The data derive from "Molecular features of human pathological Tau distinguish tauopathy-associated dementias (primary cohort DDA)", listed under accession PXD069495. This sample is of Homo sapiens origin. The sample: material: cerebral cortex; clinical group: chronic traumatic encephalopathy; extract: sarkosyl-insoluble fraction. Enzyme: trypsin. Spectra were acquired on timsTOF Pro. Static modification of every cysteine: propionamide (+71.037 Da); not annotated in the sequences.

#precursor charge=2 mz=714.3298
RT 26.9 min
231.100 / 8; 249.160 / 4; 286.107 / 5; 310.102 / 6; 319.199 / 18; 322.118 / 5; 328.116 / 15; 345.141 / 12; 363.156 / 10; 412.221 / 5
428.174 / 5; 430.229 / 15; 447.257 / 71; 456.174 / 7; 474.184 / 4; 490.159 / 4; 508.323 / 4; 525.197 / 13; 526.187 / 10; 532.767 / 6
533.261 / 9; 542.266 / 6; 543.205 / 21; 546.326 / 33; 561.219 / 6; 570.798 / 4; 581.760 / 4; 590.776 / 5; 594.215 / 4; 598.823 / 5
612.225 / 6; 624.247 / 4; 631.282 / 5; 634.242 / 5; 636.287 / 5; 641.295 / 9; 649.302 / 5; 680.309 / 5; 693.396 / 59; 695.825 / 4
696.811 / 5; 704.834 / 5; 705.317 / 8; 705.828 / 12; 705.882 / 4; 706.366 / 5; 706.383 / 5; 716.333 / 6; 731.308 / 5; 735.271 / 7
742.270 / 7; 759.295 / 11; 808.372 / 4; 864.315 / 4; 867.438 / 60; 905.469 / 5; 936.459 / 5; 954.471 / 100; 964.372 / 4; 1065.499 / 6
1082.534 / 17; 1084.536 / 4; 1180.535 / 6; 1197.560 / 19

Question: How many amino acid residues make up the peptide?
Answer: 12 residues long.

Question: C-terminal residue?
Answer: Lysine, symbol K.

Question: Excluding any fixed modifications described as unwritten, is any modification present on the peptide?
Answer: No modification to report.

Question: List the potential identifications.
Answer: {"ETDQSCFVQTAK": "near certain"}

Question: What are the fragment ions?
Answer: 231.100: b2, 319.199: y3, 328.116: b3-H2O, 345.141: int(TDQ), 430.229: y4-NH3, 447.257: y4, 456.174: b4-H2O, 474.184: b4, 532.767: y9-H2O++, 533.261: y9-NH3++, 543.205: b5-H2O, 546.326: y5, 561.219: b5, 590.776: y10-NH3++, 641.295: y11-NH3++, 693.396: y6, 705.317: p-H2O++, 735.271: b6, 864.315: b7-H2O, 867.438: y7, 936.459: y8-H2O, 954.471: y8, 964.372: b8-NH3, 1065.499: y9-NH3, 1082.534: y9, 1180.535: y10-NH3, 1197.560: y10

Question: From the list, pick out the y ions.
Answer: y3, y4, y5, y6, y7, y8, y9 and y10.

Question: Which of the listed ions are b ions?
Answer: b2, b4, b5 and b6.

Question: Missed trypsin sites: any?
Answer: No missed cleavages.

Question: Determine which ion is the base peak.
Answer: m/z 954.471 is y8: the last 8 residues (SCFVQTAK), charge 1+.